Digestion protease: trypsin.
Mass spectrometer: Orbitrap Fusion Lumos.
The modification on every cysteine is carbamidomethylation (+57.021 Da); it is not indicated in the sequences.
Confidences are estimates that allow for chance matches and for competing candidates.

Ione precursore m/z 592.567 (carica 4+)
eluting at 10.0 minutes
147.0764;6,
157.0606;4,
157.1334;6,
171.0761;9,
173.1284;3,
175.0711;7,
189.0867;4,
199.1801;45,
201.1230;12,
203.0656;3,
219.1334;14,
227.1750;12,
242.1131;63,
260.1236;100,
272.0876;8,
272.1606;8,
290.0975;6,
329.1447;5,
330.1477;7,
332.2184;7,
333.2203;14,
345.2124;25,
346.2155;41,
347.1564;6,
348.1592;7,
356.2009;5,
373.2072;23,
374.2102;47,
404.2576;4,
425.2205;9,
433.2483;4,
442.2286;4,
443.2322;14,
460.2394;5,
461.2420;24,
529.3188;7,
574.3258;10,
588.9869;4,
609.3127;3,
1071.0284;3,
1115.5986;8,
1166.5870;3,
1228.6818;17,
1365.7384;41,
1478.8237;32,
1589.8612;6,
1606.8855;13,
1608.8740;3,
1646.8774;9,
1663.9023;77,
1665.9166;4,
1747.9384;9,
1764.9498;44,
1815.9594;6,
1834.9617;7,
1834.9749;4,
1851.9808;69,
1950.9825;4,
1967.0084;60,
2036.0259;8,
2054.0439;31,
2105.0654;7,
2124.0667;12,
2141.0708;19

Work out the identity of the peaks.
1663.9023 → y14
1851.9808 → y16
1967.0084 → y17
199.1801 → a2
1764.9498 → y15
1365.7384 → b13
1478.8237 → y12
2054.0439 → y18
2141.0708 → y19
1228.6818 → y10
1606.8855 → y13
227.1750 → b2
201.1230 → IS internal
1747.9384 → y15-NH3
1646.8774 → y14-NH3
171.0761 → ST-H2O internal
1115.5986 → y9
272.0876 → SSD-H2O internal
2036.0259 → y18-H2O
175.0711 → SS internal
529.3188 → y4
1834.9617 → y16-NH3
147.0764 → SS-CO internal
1589.8612 → y13-NH3
290.0975 → SSD internal
189.0867 → ST internal
157.0606 → SS-H2O internal
588.9869 → y15^3+
203.0656 → SD internal
173.1284 → IS-CO internal

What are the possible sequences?
IISSDSTGQLHLLMVNETRPR
Probability: 99%